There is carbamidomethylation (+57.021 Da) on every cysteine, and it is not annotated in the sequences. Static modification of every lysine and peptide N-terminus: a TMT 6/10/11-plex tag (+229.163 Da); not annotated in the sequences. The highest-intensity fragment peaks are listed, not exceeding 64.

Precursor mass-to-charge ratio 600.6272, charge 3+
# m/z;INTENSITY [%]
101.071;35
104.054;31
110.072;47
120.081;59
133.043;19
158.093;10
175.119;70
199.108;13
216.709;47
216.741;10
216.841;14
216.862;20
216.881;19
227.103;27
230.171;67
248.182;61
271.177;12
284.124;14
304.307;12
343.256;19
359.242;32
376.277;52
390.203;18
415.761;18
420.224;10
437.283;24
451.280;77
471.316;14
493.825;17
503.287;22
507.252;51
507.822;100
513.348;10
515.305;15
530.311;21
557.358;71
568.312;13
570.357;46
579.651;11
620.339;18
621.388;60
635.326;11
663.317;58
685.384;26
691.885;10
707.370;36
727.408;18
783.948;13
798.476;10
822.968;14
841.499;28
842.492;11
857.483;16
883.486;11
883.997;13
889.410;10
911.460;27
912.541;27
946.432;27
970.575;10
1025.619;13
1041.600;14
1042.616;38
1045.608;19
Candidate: CLCPEGFSLSSTGR (0.99)
Precursor mass error: +2.9 ppm; Intensity explained: 30%; Protein match: Fibrillin-1 (Fbn1, A6HPX0); Taxon: Rattus norvegicus; Order not fixed by the main ion series: P4-E5, S11-G13
Peak assignments:
175.119 y1
420.224 y4
507.252 y5
620.339 y6
707.370 y7
911.460 y9
390.203 b1
503.287 b2
663.317 b3
889.410 b5
946.432 b6
158.093 y1-NH3
635.326 a3
284.124 PEG internal
120.081 immonium F
133.043 immonium C(cam)
230.171 intact tag

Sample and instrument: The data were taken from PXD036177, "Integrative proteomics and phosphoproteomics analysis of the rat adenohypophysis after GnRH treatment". Organism: Rattus norvegicus. Sample details: material: adenohypophysis; multiplexed conditions: negative control and GnRH (gonadorelin) treated. Cleaved with trypsin. How were the spectra acquired? On Q Exactive HF, using HCD.